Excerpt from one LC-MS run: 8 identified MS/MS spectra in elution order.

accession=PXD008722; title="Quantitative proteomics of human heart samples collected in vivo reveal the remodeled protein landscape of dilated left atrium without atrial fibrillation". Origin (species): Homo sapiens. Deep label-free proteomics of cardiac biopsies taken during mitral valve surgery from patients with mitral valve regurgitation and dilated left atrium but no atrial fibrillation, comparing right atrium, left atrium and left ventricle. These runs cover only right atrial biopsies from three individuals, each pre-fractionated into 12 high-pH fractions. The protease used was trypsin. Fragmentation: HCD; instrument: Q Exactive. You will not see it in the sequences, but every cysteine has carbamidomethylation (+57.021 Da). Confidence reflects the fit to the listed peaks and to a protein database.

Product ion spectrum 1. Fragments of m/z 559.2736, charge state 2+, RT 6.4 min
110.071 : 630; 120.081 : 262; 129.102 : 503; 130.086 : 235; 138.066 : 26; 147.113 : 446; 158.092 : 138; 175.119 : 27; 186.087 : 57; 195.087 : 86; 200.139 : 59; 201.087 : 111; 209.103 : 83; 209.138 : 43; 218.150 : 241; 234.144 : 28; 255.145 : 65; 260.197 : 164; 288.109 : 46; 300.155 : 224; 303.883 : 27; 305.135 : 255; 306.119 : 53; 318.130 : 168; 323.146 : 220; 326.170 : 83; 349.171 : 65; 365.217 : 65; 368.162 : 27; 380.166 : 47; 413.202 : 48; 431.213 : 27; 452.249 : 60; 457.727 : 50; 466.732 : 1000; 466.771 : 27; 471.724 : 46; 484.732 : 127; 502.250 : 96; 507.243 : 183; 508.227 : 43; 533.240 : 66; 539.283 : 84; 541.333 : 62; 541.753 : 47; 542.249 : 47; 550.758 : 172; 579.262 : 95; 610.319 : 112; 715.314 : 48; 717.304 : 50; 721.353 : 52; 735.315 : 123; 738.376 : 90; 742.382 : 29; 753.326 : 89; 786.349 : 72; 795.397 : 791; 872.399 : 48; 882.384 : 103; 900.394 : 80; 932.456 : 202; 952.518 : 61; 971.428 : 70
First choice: NAHGQASSFAK
Confidence in the match: very high
Fragment matches: y1 (147.11), y2 (218.15), y3 (365.22), y4 (452.25), y5 (539.28), y6 (610.32), y7 (738.38), y8 (795.40), y9 (932.46), y9^2+ (466.73), y10^2+ (502.25), b2 (186.09), b3 (323.15), b4 (380.17), b5 (508.23), b6 (579.26), b8 (753.33), b9 (900.39), b10 (971.43), y1-H2O (129.10), y1-NH3 (130.09), y2-H2O (200.14), y7-NH3 (721.35), y9-H2O^2+ (457.73), b3-H2O (305.14), b3-NH3 (306.12), b8-H2O (735.32), b8-H2O^2+ (368.16), b9-H2O (882.38), a2 (158.09), a9 (872.40), precursor-NH3^2+ (550.76), HG internal (195.09), AH internal (209.10), H immonium (110.07), F immonium (120.08)

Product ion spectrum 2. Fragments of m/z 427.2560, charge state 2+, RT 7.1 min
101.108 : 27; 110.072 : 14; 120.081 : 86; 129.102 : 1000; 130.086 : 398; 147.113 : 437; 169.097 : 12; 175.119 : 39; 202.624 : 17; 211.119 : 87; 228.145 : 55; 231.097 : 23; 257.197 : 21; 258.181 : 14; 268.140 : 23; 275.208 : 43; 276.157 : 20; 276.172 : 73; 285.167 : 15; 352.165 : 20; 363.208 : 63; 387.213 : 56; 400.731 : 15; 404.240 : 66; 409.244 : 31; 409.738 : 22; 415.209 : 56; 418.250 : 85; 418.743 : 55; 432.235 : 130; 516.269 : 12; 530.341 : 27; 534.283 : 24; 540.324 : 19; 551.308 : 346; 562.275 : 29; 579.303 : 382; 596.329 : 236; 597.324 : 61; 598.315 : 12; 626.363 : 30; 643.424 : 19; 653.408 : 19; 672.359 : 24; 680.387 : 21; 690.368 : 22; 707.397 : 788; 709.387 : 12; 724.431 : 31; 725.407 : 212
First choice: ARGFFKK
Confidence in the match: very high
Fragment matches: y1 (147.11), y2 (275.21), y5 (626.36), b2 (228.15), b3 (285.17), b4 (432.24), b5 (579.30), b6 (707.40), y1-H2O (129.10), y1-NH3 (130.09), y2-H2O (257.20), y2-NH3 (258.18), b2-NH3 (211.12), b3-NH3 (268.14), b4-NH3 (415.21), b5-NH3 (562.28), b6-NH3 (690.37), a4 (404.24), a5 (551.31), precursor-H2O^2+ (418.25), precursor-NH3^2+ (418.74), FK internal (276.17), GFF internal (352.17), K immonium (101.11), F immonium (120.08)

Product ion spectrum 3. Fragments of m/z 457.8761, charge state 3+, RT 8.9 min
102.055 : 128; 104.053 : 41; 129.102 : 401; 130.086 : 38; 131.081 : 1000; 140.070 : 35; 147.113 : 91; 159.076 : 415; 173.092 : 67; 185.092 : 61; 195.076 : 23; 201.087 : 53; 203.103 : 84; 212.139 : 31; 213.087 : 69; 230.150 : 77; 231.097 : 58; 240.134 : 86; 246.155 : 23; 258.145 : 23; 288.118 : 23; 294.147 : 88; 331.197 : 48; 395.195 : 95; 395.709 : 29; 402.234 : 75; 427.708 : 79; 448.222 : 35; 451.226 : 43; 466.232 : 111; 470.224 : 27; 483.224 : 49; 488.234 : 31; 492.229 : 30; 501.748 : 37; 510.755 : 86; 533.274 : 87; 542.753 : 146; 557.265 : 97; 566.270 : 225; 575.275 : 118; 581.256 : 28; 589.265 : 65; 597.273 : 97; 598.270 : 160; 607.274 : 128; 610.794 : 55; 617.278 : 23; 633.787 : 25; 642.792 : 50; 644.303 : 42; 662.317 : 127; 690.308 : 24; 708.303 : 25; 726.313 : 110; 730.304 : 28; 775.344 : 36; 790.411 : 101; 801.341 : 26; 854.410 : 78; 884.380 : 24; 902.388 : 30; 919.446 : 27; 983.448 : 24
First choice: SAETEKEMATM(+15.99)K
Confidence in the match: very high
Fragment matches: y1 (147.11), y2 (294.15), y3 (395.20), y4 (466.23), y5 (597.27), y6 (726.31), y7 (854.41), y7^2+ (427.71), y8 (983.45), y8^2+ (492.23), y9^2+ (542.75), y10^2+ (607.27), y11^2+ (642.79), b2 (159.08), b3 (288.12), b7 (775.34), y1-H2O (129.10), y1-NH3 (130.09), y2-CH4SO (230.15), y3-CH4SO (331.20), y4-CH4SO (402.23), y4-H2O (448.22), y5-CH4SO (533.27), y6-CH4SO (662.32), y6-H2O (708.30), y7-CH4SO (790.41), y7-CH4SO^2+ (395.71), y8-H2O^2+ (483.22), y9-CH4SO^2+ (510.76), y10-CH4SO^2+ (575.28), y10-H2O^2+ (598.27), y11-CH4SO^2+ (610.79), y11-H2O^2+ (633.79), a2 (131.08), AT internal (173.09), AE internal (201.09), ET-CO internal (203.10), ET-H2O internal (213.09), ET internal (231.10), EK-H2O internal (240.13), EK internal (258.15), ETEK internal (488.23), E immonium (102.06), M immonium (104.05)

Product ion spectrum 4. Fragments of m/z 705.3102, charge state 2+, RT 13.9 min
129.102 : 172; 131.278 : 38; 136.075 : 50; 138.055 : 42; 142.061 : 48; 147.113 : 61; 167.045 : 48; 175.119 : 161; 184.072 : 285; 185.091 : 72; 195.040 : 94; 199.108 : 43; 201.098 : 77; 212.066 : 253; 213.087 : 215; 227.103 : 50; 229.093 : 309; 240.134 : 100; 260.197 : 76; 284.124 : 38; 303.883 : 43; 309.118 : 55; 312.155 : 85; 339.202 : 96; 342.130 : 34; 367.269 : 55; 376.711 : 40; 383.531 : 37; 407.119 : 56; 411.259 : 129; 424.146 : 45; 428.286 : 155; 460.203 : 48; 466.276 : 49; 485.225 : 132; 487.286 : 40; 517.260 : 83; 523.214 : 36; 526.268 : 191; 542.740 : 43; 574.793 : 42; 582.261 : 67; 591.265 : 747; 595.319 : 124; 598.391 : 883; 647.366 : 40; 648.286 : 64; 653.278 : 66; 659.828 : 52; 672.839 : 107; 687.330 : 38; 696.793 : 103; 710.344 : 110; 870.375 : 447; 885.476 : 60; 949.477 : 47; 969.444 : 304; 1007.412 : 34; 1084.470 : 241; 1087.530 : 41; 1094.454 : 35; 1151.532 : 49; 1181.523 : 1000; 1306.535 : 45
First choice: NNPDVCDEYKR
Confidence in the match: very high
Fragment matches: y1 (175.12), y3 (466.28), y4 (595.32), y5 (710.34), y6 (870.38), y7 (969.44), y7^2+ (485.23), y8 (1084.47), y8^2+ (542.74), y9 (1181.52), y9^2+ (591.27), y10^2+ (648.29), b2 (229.09), y9-H2O^2+ (582.26), b2-NH3 (212.07), b3-NH3 (309.12), b4-NH3 (424.15), b5-NH3 (523.21), a2 (201.10), precursor-NH3^2+ (696.79), PD-CO internal (185.09), PD internal (213.09), PDV internal (312.16), Y immonium (136.08)

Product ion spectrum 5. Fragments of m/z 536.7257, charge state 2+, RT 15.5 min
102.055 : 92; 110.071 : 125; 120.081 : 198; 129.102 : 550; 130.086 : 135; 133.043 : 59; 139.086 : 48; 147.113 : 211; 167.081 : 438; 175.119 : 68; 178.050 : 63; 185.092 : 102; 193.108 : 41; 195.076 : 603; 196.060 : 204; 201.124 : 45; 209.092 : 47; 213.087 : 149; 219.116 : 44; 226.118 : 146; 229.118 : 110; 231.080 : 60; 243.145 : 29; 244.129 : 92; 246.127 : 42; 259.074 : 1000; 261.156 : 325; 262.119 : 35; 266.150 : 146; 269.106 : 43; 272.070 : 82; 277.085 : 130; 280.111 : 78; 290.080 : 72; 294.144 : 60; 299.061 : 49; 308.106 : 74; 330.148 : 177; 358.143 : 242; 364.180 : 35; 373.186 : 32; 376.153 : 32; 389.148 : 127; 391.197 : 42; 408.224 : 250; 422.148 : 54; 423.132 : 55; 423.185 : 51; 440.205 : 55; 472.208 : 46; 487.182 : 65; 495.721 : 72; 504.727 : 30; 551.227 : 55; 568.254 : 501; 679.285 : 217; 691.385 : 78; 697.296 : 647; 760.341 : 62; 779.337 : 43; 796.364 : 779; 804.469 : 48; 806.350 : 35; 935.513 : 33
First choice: EM(+15.99)VECFNK
Confidence in the match: very high
Fragment matches: y1 (147.11), y2 (261.16), y3 (408.22), y4 (568.25), y5 (697.30), y6 (796.36), y7^2+ (472.21), b2 (277.09), b3 (376.15), y1-H2O (129.10), y1-NH3 (130.09), y2-H2O (243.15), y2-NH3 (244.13), y3-NH3 (391.20), y4-NH3 (551.23), y5-H2O (679.29), y6-NH3 (779.34), y7-CH4SO^2+ (440.21), b2-CH4SO (213.09), b2-H2O (259.07), b3-H2O (358.14), b4-H2O (487.18), a1 (102.06), precursor-CH4SO^2+ (504.73), VE-CO internal (201.12), VE internal (229.12), FN internal (262.12), EC-H2O internal (272.07), CF-CO internal (280.11), EC internal (290.08), CF internal (308.11), VEC internal (389.15), CFN internal (422.15), F immonium (120.08), C(cam) immonium (133.04)

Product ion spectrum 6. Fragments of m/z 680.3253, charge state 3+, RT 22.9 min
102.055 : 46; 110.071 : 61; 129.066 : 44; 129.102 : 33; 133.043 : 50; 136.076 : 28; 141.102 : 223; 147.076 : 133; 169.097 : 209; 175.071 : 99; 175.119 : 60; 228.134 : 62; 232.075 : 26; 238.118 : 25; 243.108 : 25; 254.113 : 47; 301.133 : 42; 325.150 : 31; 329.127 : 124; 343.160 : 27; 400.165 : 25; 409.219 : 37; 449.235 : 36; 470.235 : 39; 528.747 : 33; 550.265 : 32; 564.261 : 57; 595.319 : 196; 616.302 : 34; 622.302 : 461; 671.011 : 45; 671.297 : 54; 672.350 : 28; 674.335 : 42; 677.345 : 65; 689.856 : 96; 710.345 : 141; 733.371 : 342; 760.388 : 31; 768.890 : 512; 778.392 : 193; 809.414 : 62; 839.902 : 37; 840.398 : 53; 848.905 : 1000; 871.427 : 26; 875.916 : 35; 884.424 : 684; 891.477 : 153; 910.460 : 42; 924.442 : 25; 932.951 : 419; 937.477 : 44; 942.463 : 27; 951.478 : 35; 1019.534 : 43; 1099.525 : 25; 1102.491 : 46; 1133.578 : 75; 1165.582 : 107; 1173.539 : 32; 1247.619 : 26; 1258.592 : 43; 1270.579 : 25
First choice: SSPACASGRPSATVDSVYAR
Confidence in the match: very high
Fragment matches: y1 (175.12), y3 (409.22), y5 (595.32), y6 (710.35), y7 (809.41), y8 (910.46), y11 (1165.58), y13^2+ (689.86), y14^2+ (733.37), y15^2+ (768.89), y16^2+ (848.91), y17^2+ (884.42), y18^2+ (932.95), y18^3+ (622.30), b2 (175.07), b4 (343.16), y16-H2O^2+ (839.90), y16-NH3^2+ (840.40), y17-NH3^2+ (875.92), y18-NH3^2+ (924.44), b3-H2O (254.11), b4-H2O (325.15), a2 (147.08), PA-CO internal (141.10), PA internal (169.10), AC internal (232.08), PAC internal (329.13), PACA internal (400.17), C(cam) immonium (133.04), Y immonium (136.08)

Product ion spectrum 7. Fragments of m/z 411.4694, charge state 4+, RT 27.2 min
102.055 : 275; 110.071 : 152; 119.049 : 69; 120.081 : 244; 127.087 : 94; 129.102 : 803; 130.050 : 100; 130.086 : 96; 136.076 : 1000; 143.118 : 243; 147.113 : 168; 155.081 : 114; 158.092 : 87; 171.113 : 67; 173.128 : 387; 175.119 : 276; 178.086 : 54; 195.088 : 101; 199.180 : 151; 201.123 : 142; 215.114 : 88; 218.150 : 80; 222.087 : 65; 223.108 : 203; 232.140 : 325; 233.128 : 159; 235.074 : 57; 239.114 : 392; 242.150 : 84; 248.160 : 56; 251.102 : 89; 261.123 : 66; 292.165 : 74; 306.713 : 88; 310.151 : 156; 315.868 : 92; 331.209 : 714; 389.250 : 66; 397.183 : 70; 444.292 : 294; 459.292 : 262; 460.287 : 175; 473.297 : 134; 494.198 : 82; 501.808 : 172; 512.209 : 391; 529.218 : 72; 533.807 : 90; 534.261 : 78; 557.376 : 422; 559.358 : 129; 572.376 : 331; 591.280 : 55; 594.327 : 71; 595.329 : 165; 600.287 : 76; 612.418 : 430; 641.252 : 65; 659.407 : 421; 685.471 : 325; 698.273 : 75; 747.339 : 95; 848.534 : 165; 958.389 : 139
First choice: THASDEGPYKLIVGR
Confidence in the match: very high
Fragment matches: y1 (175.12), y2 (232.14), y3 (331.21), y4 (444.29), y5 (557.38), y6 (685.47), y7 (848.53), y8^2+ (473.30), y8^3+ (315.87), y9^2+ (501.81), b2 (239.11), b3 (310.15), b4 (397.18), b5 (512.21), b6 (641.25), b7 (698.27), b9 (958.39), b11^2+ (600.29), y1-NH3 (158.09), y2-NH3 (215.11), b5-H2O (494.20), b11-H2O^2+ (591.28), GP-CO internal (127.09), GP internal (155.08), PY-CO internal (233.13), PY internal (261.12), YK internal (292.17), E immonium (102.06), H immonium (110.07), Y immonium (136.08)

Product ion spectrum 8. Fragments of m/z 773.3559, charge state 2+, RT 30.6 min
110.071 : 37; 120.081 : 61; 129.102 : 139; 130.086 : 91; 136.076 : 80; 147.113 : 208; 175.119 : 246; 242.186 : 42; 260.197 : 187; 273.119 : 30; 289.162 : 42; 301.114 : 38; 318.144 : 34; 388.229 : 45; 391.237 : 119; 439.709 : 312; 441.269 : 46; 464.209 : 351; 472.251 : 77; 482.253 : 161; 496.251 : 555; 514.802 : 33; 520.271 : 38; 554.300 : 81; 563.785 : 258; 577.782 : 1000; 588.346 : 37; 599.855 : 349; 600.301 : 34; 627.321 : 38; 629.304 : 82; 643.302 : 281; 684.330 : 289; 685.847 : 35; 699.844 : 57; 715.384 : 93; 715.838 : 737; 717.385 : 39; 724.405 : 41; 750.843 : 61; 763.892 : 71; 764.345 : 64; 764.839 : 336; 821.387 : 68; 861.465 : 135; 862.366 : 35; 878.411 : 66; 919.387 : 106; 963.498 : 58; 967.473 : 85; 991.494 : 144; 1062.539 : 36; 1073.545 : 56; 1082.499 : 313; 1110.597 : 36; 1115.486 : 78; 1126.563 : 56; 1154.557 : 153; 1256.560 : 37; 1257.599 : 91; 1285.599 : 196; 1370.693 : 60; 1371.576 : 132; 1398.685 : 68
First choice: DGGALGRGPWDSSDR
Confidence in the match: very high
Fragment matches: y1 (175.12), y4 (464.21), y7 (862.37), y8 (919.39), y14^2+ (715.84), b4 (301.11), b7 (627.32), b10 (967.47), b11 (1082.50), b13 (1256.56), b14 (1371.58), y2-NH3 (273.12), y10-NH3 (1115.49), precursor-H2O^2+ (764.35), precursor-NH3^2+ (764.84)
Probably co-isolated: DSLRPDHGLYMIK, 2+, precursor 772.90. Ions: y1 (147.11), y2 (260.20), y3 (391.24), b4 (472.25), y4 (554.30), b6 (684.33), y6 (724.41), b7 (821.39), y7 (861.47), b8 (878.41), b9 (991.49), y9 (1073.55), b10 (1154.56), b11 (1285.60), b12 (1398.69)